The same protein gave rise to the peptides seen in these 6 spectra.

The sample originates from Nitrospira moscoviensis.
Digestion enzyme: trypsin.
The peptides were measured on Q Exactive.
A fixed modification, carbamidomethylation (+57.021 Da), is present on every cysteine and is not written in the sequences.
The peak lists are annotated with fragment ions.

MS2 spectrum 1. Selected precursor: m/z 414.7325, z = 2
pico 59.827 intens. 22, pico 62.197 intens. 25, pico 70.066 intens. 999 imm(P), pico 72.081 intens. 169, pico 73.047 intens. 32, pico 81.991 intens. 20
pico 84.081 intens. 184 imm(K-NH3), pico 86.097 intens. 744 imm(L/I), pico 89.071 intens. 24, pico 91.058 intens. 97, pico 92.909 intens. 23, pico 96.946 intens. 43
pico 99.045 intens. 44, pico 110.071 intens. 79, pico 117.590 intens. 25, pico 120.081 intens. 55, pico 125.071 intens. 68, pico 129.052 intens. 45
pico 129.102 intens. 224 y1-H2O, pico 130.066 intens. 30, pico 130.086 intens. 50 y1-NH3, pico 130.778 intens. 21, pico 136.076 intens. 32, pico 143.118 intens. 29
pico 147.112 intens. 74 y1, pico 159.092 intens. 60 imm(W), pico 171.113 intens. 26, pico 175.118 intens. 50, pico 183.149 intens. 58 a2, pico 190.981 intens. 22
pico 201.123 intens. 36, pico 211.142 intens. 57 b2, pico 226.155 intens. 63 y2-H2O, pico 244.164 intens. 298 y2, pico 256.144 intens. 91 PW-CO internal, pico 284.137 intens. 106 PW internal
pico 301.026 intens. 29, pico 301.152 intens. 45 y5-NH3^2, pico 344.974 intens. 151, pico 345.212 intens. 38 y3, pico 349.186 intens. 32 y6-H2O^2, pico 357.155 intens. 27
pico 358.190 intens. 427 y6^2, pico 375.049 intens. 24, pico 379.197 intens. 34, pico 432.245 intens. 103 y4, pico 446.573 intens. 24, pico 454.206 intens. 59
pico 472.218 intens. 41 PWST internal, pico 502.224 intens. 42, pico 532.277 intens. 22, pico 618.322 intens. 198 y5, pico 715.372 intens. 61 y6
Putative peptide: LPWSTPK, 99%

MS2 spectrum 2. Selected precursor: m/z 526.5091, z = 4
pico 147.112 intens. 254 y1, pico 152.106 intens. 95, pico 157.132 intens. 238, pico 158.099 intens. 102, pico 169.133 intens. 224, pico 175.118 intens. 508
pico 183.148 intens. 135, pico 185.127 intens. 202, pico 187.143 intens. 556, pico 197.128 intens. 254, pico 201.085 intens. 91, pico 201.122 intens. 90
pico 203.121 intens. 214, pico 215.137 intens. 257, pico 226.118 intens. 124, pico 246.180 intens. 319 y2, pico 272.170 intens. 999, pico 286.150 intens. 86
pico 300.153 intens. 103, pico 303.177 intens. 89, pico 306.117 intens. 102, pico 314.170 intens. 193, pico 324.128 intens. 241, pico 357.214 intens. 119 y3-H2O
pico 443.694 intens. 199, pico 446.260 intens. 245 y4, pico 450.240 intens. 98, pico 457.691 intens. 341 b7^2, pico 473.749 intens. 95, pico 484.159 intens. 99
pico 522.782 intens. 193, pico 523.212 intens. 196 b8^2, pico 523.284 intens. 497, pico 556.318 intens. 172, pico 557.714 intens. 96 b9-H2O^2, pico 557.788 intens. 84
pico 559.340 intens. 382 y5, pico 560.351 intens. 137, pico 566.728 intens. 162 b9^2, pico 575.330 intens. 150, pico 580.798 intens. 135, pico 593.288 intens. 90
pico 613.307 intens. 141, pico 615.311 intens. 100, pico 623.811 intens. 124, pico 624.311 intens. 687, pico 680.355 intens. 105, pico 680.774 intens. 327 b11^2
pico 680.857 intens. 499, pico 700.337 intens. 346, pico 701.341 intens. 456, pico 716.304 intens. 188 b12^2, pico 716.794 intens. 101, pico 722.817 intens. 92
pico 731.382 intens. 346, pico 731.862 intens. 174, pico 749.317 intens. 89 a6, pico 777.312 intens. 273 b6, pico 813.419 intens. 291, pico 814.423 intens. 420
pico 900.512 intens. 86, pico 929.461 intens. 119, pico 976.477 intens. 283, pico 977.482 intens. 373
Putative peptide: RHDCAHHMSLDAILAEVK, 99%
Probable co-eluting peptide: LCGEHYLSYFQR [z=3] - y1 at 175.118, y2 at 303.177, y3 at 450.240, y4 at 613.307, y5 at 700.337, y6 at 813.419, y7 at 976.477

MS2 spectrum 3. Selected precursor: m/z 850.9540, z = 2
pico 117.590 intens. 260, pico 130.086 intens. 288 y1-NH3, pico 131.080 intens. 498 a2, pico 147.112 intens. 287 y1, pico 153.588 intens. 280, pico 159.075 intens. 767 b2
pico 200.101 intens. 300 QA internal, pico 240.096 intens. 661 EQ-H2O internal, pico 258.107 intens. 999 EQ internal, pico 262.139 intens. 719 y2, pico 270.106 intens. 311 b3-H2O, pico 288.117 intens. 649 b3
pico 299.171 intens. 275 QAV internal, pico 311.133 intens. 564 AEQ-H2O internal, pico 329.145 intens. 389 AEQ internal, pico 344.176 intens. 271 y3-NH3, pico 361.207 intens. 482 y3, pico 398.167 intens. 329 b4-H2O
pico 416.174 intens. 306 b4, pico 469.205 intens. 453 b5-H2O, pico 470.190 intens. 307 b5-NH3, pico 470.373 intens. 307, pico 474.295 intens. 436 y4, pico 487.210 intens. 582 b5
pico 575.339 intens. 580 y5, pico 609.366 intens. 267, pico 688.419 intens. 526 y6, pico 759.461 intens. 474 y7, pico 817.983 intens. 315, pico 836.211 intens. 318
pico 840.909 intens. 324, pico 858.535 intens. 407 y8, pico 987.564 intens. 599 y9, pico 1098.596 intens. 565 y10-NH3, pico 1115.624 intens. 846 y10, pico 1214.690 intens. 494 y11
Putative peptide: SAEQAVQEVALTLVDK, 99%

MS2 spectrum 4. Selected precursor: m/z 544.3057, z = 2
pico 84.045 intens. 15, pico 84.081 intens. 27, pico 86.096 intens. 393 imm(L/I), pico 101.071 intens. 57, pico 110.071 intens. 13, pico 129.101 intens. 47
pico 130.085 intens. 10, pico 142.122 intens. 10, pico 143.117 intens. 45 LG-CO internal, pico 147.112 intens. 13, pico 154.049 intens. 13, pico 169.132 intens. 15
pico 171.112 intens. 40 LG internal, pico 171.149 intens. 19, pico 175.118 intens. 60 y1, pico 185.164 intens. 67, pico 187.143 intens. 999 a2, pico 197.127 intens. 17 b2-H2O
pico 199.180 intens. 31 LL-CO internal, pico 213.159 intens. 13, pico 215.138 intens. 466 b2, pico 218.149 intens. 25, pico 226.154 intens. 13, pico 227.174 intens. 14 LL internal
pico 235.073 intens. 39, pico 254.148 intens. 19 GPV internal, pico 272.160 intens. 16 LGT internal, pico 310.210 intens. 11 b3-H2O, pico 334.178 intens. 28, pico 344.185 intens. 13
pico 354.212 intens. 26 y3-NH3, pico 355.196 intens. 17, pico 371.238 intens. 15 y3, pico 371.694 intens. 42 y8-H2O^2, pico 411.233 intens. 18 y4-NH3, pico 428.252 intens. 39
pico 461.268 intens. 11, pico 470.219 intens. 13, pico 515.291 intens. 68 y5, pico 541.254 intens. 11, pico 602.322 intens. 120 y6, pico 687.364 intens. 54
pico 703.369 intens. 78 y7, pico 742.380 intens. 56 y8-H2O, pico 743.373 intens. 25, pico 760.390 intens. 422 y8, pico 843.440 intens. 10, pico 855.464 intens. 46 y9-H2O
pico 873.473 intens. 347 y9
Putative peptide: TLLGTSSGPVR, 99%

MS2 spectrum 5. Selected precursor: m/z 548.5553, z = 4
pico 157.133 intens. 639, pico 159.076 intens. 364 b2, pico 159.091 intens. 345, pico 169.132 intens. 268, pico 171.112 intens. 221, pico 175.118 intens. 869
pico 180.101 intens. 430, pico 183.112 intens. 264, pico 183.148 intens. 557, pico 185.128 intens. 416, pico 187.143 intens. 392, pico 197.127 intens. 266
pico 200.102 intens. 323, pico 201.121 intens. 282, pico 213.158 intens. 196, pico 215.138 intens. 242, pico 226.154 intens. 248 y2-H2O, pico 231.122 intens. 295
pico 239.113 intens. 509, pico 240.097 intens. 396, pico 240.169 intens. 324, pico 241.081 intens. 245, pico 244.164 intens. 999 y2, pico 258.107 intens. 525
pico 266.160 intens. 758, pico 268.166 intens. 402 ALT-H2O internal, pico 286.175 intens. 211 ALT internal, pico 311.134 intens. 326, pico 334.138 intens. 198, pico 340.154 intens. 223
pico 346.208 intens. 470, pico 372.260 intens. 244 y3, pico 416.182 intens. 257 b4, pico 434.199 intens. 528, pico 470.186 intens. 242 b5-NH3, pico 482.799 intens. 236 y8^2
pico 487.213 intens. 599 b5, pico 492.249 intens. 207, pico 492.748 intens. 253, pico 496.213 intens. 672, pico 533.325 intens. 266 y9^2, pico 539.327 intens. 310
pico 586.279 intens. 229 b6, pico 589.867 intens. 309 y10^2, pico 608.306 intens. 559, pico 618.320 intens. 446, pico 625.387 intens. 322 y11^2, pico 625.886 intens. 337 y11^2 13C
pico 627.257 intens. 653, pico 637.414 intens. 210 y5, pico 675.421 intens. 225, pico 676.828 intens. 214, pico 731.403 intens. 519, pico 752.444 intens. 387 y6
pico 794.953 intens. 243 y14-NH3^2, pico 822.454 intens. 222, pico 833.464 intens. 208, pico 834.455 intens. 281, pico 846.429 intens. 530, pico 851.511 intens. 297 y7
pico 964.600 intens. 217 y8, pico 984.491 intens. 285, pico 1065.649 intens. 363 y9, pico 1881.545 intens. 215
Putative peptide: SAEQAVQEVALTLVDKHKPK, 99%
Probable co-eluting peptide: THEAGMPIGFYHDLALGSDR [z=4] - y1 at 175.118, b2 at 239.113, y4 at 434.199, b5 at 496.213, y6 at 618.320, b6 at 627.257, y7 at 731.403, y8 at 846.429

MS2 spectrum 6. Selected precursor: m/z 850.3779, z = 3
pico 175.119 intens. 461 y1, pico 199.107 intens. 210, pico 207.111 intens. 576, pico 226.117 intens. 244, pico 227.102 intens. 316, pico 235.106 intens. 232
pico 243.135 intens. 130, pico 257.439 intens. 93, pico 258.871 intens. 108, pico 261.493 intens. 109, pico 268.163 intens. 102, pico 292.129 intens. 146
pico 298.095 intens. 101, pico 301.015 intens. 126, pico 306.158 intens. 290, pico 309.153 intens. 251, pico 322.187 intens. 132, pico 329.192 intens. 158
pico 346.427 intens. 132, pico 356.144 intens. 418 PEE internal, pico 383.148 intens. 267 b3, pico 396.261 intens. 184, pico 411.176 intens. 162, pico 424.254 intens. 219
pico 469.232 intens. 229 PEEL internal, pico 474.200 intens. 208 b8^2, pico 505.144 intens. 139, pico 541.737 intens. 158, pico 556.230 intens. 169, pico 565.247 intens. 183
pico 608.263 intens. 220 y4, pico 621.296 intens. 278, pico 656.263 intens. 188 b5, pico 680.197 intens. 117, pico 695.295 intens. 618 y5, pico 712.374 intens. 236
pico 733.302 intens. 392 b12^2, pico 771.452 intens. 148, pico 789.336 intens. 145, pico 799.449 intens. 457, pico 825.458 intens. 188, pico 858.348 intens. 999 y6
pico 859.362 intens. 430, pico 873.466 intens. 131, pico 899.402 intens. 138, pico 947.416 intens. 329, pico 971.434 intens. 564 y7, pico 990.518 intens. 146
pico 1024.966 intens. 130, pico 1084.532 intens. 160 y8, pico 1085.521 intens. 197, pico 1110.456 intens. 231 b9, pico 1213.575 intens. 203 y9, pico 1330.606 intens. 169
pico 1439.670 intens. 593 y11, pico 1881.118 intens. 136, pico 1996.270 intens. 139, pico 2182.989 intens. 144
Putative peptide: MNHCLPHGYPEELLYSICCR, 99%

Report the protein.
TniQ domain-containing protein (NITMOv2_0117, A0A0K2G7H6).

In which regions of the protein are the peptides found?
MNHCLPHGYPEELLYSICCR (6-25), TLLGTSSGPVR (40-50), SAEQAVQEVALTLVDK (183-198), SAEQAVQEVALTLVDKHKPK (183-202), LPWSTPK (244-250), RHDCAHHMSLDAILAEVK (332-349).

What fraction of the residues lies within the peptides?
Sequence coverage: 76/378 residues, 20%.